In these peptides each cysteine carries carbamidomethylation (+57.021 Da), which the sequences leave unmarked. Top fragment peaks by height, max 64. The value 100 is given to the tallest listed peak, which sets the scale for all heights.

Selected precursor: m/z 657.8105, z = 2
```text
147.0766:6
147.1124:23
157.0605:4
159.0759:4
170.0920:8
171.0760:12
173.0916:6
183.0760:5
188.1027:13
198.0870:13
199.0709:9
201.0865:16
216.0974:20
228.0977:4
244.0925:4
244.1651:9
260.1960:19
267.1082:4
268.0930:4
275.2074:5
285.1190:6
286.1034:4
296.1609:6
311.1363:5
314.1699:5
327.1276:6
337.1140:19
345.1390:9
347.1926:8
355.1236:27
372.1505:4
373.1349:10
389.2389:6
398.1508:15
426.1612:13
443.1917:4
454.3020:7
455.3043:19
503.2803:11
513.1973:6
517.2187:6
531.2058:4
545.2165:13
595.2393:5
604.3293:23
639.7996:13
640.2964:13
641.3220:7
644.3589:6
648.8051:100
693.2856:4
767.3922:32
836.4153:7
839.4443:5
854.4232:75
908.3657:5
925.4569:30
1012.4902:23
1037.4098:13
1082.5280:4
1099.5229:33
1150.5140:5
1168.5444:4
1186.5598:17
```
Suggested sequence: QSSSASYTNELK
Probability: 99%
Formula: C54H87N15O23
Theoretical neutral mass: 1313.6099 Da
Bond coverage: 11 of 11
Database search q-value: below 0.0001
Precursor neutral mass: 1313.606 Da
Peak identities: y1 = 147.11; int(SA) = 159.08; a2 = 188.10; b2-H2O = 198.09; b2-NH3 = 199.07; b2 = 216.10; int(NE) = 244.09; y2 = 260.20; b3-H2O = 285.12; b3-NH3 = 286.10; int(TNE-H2O) = 327.13; int(TNE) = 345.14; b4-H2O = 372.15; b4-NH3 = 373.13; y3 = 389.24; b5-H2O = 443.19; y4 = 503.28; b6-NH3 = 531.21; y5 = 604.33; precursor-H2O^2 = 648.81; b7-H2O = 693.29; y6 = 767.39; y7-H2O = 836.42; y7 = 854.42; b9-H2O = 908.37; y8 = 925.46; y9 = 1012.49; b10-H2O = 1037.41; y10 = 1099.52; y11-H2O = 1168.54; y11 = 1186.56

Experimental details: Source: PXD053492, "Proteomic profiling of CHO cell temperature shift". Biological source: Cricetulus griseus. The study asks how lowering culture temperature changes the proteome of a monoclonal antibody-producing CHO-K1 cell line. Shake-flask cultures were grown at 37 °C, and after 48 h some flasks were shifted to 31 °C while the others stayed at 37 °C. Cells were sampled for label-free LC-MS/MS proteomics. Recorded for this sample: strain: CHO-K1 (monoclonal antibody producing); material: cells; medium: SFM-II; treatment: 37 °C (no shift). The proteins had been digested by trypsin. Data were collected with HCD fragmentation on Orbitrap Eclipse.